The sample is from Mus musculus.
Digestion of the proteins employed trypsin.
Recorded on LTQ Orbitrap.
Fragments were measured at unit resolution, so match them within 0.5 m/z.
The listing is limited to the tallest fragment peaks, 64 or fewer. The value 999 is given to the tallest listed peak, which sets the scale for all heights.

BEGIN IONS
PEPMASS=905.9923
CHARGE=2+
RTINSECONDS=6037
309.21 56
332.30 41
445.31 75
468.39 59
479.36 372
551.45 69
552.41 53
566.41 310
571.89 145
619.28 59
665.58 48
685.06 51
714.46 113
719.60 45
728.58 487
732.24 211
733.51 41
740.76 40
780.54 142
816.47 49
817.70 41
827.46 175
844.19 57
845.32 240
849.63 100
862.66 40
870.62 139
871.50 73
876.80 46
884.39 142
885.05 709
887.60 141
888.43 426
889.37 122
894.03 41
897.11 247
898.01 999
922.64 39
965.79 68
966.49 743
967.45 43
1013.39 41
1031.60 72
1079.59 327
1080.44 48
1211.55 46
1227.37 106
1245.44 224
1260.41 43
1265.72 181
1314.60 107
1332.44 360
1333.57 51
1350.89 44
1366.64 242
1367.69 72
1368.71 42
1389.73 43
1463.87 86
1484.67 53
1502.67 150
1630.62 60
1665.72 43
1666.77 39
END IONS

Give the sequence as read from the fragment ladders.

The precursor, m/z 905.9923 with charge state 2+, has neutral mass 1809.970 Da.

y ions, from the C-terminus, starting at water plus a proton (19.018):
y? 309.21: +290.19 = a stretch that the mass alone does not identify
y? 479.36: +170.15 = a gap, perhaps A + V, or G + L/I
y? 566.41: +87.05 = S
y? 665.58: +99.17 = V
y? 780.54: +114.96 = D
y? 966.49: +185.95 = a gap, perhaps W, or A + D, or E + G, or S + V
y? 1079.59: +113.10 = L/I
y? 1265.72: +186.13 = W
y? 1366.64: +100.92 = T
Intact peptide (MH+) less the final y ion: 444.34 = a stretch that the mass alone does not identify

b series, read from the N-terminus, beginning at a proton (1.007):
b? 332.30: +331.29 = a stretch that the mass alone does not identify
b? 445.31: +113.01 = L/I
b? 732.24: +286.93 = a gap, perhaps M + R, or T + W
b? 845.32: +113.08 = L/I
b? 1031.60: +186.28 = a gap, perhaps W, or A + D, or E + G, or S + V
b? 1245.44: +213.84 = a gap, perhaps D + V, or L/I + T
b? 1332.44: +87.00 = S
b? 1389.73: +57.29 = G
b? 1502.67: +112.94 = L/I
b? 1630.62: +127.95 = K/Q
Remainder from the last b ion to MH+ minus water: 162.35 = a stretch that the mass alone does not identify

These singly charged ions give only part of the sequence: [331.29]LTWL[186.28]DVSGL(K/Q)[162.35]. L is written for L/I.

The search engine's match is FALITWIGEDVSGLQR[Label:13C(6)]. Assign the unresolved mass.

331.29: FAL, 331.190 by calculation
186.28: GE, 186.064 by calculation
162.35: R[Label:13C(6)], 162.121 by calculation
Total: 1809.972 Da calculated, 1809.970 Da from the precursor.

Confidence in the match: 99%
Ions assigned: y9 966.49 | y4 479.36 | b12 1332.44 | y10 1079.59 | y5 566.41 | p-H2O(2+) 897.11 | y12 1366.64 | b7 845.32 | b11 1245.44 | b6 732.24 | y11 1265.72 | b7-H2O 827.46 | b14 1502.67 | y7 780.54 | b8-H2O 884.39 | b6-H2O 714.46 | b12-H2O 1314.60 | b4 445.31 | b9 1031.60 | y12 isotope 1367.69 | b15 1630.62 | y2 309.21 | b14-H2O 1484.67 | b12 isotope 1333.57 | y10 isotope 1080.44 | y6 665.58 | b13 1389.73 | y9 isotope 967.45 | b9-H2O 1013.39 | b3 332.30